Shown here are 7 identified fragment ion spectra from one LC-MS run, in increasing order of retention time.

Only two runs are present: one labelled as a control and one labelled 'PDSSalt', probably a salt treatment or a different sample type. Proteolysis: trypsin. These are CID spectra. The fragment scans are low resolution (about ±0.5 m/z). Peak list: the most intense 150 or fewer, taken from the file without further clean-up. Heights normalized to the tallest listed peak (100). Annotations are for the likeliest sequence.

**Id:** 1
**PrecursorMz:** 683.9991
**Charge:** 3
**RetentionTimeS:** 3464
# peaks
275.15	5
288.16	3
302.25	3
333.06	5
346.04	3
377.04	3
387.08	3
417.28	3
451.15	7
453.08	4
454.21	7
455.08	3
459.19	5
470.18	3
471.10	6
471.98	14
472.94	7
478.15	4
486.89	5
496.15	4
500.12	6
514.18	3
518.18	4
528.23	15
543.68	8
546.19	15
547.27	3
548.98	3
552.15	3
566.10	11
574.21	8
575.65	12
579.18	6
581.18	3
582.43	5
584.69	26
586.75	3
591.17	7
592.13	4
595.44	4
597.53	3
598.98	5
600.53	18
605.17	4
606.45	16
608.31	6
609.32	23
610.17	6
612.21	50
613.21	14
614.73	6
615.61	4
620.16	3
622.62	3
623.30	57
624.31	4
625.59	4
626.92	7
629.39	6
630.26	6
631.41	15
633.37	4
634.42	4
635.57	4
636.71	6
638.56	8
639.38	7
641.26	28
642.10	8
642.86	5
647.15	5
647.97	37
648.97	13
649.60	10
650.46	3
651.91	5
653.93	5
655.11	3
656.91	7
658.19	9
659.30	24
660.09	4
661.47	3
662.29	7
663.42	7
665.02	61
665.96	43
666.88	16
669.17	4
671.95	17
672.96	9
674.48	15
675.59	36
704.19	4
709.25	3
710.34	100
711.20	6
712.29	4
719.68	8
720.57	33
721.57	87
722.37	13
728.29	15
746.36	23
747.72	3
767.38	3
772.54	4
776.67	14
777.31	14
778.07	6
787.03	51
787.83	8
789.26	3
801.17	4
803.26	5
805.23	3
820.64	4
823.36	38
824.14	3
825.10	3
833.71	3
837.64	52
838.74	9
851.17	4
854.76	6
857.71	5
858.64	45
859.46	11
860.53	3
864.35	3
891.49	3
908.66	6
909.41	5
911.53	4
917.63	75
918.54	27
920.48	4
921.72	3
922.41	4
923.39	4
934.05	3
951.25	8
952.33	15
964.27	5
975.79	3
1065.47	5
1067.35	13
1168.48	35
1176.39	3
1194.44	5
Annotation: y2 +KK at 275.15, y11++ at 600.53, y12++ +E at 665.02, y13++ +L at 721.57, y14++ +M at 787.03, y15++ +T at 837.64, y16++ +C[Carbamidomethyl] at 917.63, y16+++ at 612.21, b3 +TDC[Carbamidomethyl] at 377.04, b4 +T at 478.15, b5 +M at 609.32, b17++ at 952.33, b5 isotope at 610.17
Rank 1: TDC[Carbamidomethyl]TMLEINPLAETADKK
Confidence: firm
Not ruled out: none
Explained intensity: 26%
Measured neutral mass: 2048.975 Da
Stretches of unproven order: T1-D2, I8-D16

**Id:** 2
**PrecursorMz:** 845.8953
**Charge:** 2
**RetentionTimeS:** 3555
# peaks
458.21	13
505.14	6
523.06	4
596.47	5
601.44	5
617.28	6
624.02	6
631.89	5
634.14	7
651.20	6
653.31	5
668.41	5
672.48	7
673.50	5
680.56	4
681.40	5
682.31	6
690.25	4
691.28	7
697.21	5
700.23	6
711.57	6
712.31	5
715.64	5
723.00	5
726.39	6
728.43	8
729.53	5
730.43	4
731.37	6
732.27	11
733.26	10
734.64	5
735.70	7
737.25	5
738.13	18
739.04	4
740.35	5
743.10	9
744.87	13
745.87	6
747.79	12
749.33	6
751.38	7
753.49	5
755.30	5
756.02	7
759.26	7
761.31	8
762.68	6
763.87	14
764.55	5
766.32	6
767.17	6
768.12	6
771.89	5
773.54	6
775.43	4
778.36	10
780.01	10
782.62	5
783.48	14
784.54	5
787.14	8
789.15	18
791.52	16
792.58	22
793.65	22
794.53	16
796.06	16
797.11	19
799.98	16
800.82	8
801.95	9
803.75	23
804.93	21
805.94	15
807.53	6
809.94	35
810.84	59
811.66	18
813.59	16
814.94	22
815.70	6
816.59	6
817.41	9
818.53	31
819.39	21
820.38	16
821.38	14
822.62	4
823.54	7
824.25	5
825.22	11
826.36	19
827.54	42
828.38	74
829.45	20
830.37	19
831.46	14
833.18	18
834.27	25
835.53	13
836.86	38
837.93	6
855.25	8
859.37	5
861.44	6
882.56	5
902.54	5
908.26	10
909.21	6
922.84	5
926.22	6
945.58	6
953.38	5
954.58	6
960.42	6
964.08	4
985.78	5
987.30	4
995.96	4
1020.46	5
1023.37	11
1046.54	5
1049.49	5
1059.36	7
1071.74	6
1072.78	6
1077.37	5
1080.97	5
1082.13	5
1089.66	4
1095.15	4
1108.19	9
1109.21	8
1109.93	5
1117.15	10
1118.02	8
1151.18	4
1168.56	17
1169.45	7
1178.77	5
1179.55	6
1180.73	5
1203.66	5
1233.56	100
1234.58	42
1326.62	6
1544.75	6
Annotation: y8 at 908.26, y9 +D at 1023.37, y11 +PL at 1233.56, b4 at 458.21, b6 +PL at 668.41, b7 +D at 783.48, b9 +GL at 953.38, b14 at 1544.75, y7-NH3 at 834.27, b7-NH3 at 766.32, y6 or y13++ at 738.13, parent-H2O++ at 836.86, b7 isotope at 784.54, y8 isotope at 909.21, y11 isotope at 1234.58
Rank 1: TDLQPLDGLSEEDMK
Confidence: firm
Not ruled out: none
Explained intensity: 19%
Measured neutral mass: 1689.776 Da
Stretches of unproven order: T1-Q4, P5-L6, G8-L9, S10-M14

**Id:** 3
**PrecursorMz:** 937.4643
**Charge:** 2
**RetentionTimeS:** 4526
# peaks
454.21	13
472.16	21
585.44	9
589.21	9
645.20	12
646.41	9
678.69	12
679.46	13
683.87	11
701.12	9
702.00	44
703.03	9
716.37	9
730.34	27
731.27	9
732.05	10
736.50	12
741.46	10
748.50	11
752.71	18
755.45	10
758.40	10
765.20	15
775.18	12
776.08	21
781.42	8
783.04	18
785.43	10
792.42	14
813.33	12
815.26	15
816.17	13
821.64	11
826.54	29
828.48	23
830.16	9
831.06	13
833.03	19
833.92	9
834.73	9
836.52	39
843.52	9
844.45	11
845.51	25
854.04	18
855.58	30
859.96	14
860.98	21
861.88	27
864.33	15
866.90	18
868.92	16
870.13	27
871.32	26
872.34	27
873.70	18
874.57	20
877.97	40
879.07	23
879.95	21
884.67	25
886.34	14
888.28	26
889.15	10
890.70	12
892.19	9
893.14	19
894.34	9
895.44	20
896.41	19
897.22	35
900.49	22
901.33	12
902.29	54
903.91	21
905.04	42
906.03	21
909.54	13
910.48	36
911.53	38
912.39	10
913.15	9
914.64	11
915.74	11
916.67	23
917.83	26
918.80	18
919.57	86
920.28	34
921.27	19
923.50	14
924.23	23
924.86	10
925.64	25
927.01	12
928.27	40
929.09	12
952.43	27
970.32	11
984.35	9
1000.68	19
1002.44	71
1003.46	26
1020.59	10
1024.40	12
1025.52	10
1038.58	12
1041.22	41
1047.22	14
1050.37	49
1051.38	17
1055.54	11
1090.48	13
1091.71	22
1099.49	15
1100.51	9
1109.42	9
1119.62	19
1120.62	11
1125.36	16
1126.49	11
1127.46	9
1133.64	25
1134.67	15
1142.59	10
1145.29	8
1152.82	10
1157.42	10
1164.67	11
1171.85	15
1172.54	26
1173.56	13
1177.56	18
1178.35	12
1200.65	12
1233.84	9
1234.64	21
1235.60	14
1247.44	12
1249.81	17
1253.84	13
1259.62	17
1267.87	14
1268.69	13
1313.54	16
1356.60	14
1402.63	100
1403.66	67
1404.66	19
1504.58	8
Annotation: y6 at 645.20, y7 +F at 792.42, y9 +PI at 1002.44, y10 +M at 1133.64, y11 +T at 1234.64, y13 +PA at 1402.63, y13++ at 702.00, b4 at 472.16, b8 at 872.34, b4-H2O at 454.21, parent-H2O++ at 928.27, y9 isotope at 1003.46, y10 isotope at 1134.67, y11 isotope at 1235.60, y13 isotope at 1403.66
Rank 1: SPWTPATMPIFGDANIR
Confidence: firm
Not ruled out: none
Explained intensity: 18%
Measured neutral mass: 1872.914 Da
Stretches of unproven order: S1-T4, P5-A6, P9-I10, G12-R17

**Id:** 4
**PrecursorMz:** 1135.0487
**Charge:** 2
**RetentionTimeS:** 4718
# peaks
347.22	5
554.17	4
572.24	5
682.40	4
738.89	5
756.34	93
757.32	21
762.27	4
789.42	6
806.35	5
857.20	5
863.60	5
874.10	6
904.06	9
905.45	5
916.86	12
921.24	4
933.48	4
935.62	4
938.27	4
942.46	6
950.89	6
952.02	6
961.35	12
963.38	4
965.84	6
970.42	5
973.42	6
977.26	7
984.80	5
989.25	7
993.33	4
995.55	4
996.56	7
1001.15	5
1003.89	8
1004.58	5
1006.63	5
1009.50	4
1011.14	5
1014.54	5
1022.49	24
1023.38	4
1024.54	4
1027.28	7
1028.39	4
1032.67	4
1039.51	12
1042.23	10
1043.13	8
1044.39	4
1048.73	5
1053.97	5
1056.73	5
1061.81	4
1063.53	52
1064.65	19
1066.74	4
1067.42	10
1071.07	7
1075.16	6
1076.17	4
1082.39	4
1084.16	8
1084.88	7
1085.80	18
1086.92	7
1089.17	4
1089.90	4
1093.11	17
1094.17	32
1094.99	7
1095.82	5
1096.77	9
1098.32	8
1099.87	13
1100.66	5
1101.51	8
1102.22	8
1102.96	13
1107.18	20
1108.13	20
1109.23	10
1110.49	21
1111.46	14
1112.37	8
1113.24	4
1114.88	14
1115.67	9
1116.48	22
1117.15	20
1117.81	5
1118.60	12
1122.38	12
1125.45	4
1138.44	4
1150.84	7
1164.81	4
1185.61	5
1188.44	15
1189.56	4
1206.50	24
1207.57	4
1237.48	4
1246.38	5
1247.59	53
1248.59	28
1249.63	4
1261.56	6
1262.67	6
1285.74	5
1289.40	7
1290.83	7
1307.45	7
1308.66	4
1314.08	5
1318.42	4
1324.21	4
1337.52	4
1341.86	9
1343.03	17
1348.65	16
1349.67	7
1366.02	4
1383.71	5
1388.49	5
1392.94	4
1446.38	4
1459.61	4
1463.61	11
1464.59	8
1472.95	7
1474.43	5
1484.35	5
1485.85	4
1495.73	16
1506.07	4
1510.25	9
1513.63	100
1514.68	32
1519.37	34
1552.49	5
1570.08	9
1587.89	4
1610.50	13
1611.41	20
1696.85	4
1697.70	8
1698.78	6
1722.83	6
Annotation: y6 at 756.34, y9 +PPI at 1063.53, y11 +PS at 1247.59, y12 +T at 1348.65, y13 +D at 1463.61, b7 at 806.35, b9 +DT at 1022.49, b11 +PS at 1206.50, b14 +PPI at 1513.63, b10-H2O at 1101.51, b11-H2O at 1188.44, b14-H2O at 1495.73, y6 isotope at 757.32, b9 isotope at 1023.38, y9 isotope at 1064.65, b11-H2O isotope at 1189.56, b11 isotope at 1207.57, y11 isotope at 1248.59, y12 isotope at 1349.67, y13 isotope at 1464.59, b14 isotope at 1514.68
Rank 1: SEILESFDTPSPPIPSFDYK
Confidence: firm
Not ruled out: none
Explained intensity: 36%
Measured neutral mass: 2268.083 Da
Stretches of unproven order: S1-F7, P10-S11, P12-I14, P15-K20

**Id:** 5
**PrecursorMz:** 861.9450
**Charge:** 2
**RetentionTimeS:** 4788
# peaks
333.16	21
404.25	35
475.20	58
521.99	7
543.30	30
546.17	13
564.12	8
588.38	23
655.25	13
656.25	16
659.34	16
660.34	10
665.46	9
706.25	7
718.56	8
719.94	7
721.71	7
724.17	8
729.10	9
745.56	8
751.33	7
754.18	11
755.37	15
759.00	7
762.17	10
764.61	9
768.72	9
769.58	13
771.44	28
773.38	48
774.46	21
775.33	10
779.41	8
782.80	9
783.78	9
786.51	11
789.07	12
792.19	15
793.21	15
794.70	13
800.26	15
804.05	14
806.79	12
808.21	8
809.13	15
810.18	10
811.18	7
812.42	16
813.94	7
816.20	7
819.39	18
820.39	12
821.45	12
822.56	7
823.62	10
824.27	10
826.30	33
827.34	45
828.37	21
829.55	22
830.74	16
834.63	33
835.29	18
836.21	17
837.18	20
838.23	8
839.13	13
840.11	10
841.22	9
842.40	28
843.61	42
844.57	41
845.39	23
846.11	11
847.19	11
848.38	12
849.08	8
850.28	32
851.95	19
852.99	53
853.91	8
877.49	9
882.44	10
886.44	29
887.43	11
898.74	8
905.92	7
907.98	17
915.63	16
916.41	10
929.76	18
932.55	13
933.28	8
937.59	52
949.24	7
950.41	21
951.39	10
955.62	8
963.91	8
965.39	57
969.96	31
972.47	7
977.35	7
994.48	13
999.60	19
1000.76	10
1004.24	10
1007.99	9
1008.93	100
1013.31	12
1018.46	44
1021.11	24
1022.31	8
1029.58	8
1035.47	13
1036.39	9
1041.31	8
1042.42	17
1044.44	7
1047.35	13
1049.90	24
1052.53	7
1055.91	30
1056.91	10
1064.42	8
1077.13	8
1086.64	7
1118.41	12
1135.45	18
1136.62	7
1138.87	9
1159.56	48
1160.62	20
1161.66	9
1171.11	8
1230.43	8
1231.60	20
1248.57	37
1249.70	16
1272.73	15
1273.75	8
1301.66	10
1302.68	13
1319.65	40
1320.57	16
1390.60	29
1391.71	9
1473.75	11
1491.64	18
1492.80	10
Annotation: y3 +TGR at 333.16, y4 +A at 404.25, y5 +A at 475.20, y6 +L at 588.38, y7 +A at 659.34, y8 +N at 773.38, y9 +L at 886.44, y10 +L at 999.60, y11 +C[Carbamidomethyl] at 1159.56, y12 +I at 1272.73, b5 at 564.12, b6 +C[Carbamidomethyl] at 724.17, b7 +L at 837.18, b8 +L at 950.41, b9 +N at 1064.42, b10 +A at 1135.45, b11 +L at 1248.57, b12 +A at 1319.65, b13 +A at 1390.60, b14 +T at 1491.64, y8-H2O at 755.37, b5-H2O at 546.17, b6-H2O at 706.25, b7-H2O at 819.39, b11-H2O at 1230.43, b11-NH3 at 1231.60, parent-H2O++ at 852.99, y8 isotope at 774.46, b7-H2O isotope at 820.39, b7 isotope at 838.23, y9 isotope at 887.43, b8 isotope at 951.39, y10 isotope at 1000.76, b10 isotope at 1136.62, y11 isotope at 1160.62, b11 isotope at 1249.70, y12 isotope at 1273.75, b12 isotope at 1320.57, b13 isotope at 1391.71, b14 isotope at 1492.80
Rank 1: GETYIC[Carbamidomethyl]LLNALAATGR
Confidence: firm
Not ruled out: none
Explained intensity: 32%
Measured neutral mass: 1721.875 Da
Stretches of unproven order: G1-Y4, G15-R16

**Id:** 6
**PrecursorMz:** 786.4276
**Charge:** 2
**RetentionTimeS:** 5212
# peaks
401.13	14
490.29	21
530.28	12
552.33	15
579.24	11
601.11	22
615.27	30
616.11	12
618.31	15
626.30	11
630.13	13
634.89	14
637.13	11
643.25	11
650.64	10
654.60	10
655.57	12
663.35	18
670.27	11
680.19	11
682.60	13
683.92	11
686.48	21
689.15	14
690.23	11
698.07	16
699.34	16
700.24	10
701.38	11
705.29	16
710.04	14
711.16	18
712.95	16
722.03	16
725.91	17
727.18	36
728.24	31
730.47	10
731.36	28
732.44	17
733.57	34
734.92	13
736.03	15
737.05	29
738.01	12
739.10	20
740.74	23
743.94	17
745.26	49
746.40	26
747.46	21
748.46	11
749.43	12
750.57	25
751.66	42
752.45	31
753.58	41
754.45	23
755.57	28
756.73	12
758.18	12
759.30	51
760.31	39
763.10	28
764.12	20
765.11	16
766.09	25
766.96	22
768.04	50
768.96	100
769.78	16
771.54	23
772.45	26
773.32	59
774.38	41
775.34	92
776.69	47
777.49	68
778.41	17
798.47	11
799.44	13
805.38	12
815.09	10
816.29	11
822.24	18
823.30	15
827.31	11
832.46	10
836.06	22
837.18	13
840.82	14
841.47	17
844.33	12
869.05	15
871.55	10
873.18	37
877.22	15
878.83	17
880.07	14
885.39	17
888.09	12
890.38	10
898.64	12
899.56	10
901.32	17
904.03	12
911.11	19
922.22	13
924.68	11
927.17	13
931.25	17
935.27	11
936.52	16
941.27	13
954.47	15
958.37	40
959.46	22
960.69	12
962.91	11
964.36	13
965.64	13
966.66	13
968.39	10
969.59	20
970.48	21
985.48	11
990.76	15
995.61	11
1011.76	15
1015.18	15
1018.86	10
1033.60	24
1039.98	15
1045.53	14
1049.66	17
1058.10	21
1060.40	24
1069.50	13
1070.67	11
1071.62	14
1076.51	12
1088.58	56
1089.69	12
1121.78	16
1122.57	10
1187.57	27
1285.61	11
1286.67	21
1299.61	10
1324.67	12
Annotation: y4 at 490.29, y5 +Q at 618.31, y6 +I at 731.36, y7 +I at 844.33, y9 +ED at 1088.58, y10 +V at 1187.57, y11 +V at 1286.67, b8 at 841.47, b9 +I at 954.47, b12 +QEL at 1324.67, parent-H2O++ at 777.49, y6 isotope at 732.44, y9 isotope at 1089.69
Rank 1: EGVVVEDIIQELTK
Confidence: good
Not ruled out: none
Explained intensity: 11%
Measured neutral mass: 1570.841 Da
Stretches of unproven order: E1-V3, E6-D7, E11-L12, T13-K14

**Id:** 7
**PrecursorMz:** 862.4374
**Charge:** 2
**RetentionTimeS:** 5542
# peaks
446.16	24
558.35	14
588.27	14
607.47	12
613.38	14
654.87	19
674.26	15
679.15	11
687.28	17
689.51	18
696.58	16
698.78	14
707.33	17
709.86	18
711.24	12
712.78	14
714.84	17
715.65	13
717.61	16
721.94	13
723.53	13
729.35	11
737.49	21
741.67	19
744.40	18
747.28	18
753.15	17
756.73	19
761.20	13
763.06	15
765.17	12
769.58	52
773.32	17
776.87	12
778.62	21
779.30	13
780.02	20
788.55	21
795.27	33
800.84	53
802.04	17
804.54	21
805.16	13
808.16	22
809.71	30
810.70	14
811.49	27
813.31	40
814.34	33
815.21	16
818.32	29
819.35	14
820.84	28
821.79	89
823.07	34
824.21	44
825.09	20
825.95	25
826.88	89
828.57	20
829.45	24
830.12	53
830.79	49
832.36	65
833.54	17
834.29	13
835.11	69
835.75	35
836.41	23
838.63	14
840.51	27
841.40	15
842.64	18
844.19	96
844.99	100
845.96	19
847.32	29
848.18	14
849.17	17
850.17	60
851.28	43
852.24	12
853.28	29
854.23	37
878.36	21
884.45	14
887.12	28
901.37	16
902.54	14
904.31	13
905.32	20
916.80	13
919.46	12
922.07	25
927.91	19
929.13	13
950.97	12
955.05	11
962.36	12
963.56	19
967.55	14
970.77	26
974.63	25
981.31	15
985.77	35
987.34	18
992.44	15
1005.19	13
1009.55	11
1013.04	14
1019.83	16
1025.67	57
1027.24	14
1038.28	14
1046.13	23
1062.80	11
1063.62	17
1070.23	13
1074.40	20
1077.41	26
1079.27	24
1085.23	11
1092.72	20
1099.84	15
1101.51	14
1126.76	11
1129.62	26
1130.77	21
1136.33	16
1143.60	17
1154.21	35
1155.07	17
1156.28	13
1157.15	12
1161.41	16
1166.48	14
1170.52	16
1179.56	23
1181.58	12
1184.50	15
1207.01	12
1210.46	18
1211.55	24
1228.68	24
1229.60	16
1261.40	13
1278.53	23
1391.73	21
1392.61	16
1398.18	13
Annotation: y4 at 446.16, y6 +DI at 674.26, y7 +N at 788.55, y8 +L at 901.37, y10 +DL at 1129.62, y11 +V at 1228.68, b11 at 1278.53, y12 or b12 at 1391.73, parent-NH3++ at 854.23, y10 isotope at 1130.77, y11 isotope at 1229.60
Rank 1: M[Oxidation]NAYVDLLNDILSAR
Confidence: good
Not ruled out: none
Explained intensity: 7%
Measured neutral mass: 1722.860 Da
Stretches of unproven order: M1-Y4, D6-L7, D10-I11, L12-R15